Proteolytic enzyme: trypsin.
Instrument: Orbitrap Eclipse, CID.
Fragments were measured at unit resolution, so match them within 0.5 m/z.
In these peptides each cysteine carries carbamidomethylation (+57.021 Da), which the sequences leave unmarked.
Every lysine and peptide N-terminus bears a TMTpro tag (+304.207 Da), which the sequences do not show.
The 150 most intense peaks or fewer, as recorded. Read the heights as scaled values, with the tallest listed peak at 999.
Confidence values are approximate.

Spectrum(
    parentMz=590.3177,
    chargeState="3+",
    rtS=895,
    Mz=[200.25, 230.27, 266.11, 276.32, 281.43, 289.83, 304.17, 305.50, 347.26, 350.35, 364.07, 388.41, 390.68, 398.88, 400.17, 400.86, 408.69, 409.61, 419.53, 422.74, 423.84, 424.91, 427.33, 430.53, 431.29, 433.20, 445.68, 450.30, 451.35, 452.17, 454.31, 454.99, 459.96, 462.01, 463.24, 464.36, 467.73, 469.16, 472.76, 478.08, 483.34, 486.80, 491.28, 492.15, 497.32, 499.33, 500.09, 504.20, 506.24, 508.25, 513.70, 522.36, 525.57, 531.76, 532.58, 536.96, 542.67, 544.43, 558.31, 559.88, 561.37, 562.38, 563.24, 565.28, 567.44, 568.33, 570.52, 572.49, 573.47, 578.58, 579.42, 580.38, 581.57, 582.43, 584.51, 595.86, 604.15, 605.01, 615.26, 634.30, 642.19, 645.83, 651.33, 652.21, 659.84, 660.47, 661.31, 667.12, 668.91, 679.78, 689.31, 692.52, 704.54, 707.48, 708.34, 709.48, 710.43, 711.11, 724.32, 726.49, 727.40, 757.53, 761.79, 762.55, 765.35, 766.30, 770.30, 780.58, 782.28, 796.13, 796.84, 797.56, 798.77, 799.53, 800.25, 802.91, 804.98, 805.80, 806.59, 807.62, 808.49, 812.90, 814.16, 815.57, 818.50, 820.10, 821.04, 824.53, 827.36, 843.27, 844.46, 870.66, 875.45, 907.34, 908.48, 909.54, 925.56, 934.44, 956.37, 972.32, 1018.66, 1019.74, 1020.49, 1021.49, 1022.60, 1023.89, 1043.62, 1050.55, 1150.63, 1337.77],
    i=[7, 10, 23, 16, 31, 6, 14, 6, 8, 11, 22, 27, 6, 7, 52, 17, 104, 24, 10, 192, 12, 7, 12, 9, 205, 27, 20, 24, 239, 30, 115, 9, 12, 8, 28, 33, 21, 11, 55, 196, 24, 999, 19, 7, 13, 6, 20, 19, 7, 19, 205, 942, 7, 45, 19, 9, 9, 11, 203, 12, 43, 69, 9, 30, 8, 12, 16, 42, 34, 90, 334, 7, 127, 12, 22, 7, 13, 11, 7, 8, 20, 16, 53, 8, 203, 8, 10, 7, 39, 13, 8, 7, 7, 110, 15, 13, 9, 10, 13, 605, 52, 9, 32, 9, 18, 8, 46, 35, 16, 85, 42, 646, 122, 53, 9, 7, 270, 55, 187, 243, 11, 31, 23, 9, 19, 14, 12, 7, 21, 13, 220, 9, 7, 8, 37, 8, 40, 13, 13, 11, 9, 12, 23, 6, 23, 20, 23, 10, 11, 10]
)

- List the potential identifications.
  QCNHQAFQK
Conf.: 0.99

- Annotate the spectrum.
  422.74 = b4^2, 451.35 = y1, 452.17 = y1 isotope, 463.24 = y5^2, 478.08 = b5-H2O^2 or b5-NH3^2, 486.80 = b5^2, 513.70 = b6-H2O^2 or b6-NH3^2, 522.36 = b6^2, 531.76 = y6^2, 561.37 = y2-H2O, 562.38 = y2-NH3, 563.24 = y2-NH3 isotope, 565.28 = a2, 579.42 = y2, 580.38 = y2 isotope, 659.84 = b8^2, 668.91 = y8^2, 707.48 = b3, 708.34 = b3 isotope, 726.49 = y3, 727.40 = y3 isotope, 797.56 = y4, 844.46 = b4, 925.56 = y5, 1043.62 = b6

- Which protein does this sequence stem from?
  ATP-dependent (S)-NAD(P)H-hydrate dehydratase (NAXD, Q8IW45), residues 315 to 323.

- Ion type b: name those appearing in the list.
  b3, b4, b5, b6 and b8.

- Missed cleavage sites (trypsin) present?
  None were missed.

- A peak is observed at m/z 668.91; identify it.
  m/z 668.91, ion y8^2, the last 8 residues (CNHQAFQK), charge 2+.